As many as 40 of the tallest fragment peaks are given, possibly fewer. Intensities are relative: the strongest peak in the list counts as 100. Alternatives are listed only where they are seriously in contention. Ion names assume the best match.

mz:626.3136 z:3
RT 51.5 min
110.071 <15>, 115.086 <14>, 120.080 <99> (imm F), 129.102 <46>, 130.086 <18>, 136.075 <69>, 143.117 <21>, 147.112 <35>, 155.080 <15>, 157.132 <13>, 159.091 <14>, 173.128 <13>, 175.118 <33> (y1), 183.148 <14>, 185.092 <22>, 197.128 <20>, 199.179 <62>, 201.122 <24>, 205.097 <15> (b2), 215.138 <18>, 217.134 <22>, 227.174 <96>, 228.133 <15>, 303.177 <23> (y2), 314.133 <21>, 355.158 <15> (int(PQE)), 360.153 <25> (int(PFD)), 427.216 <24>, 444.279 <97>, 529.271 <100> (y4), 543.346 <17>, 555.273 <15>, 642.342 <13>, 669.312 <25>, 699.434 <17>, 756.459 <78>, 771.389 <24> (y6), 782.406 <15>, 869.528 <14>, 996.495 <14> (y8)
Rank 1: FGIPFDFGPQEIPEQR (high, 90%)
Modified residues: none
Calculated mass: 1875.9155 Da
Precursor error: +1.8 ppm
Matched intensity: 28%
Precursor neutral mass: 1875.919 Da
Residues whose order the peaks leave open: F1-G2, I3-G8, P9-Q10, E11-I12, P13-E14

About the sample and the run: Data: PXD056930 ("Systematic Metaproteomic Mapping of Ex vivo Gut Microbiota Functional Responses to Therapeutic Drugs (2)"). Cleavage enzyme: trypsin. Instrument: Orbitrap Exploris 480; fragmentation: HCD.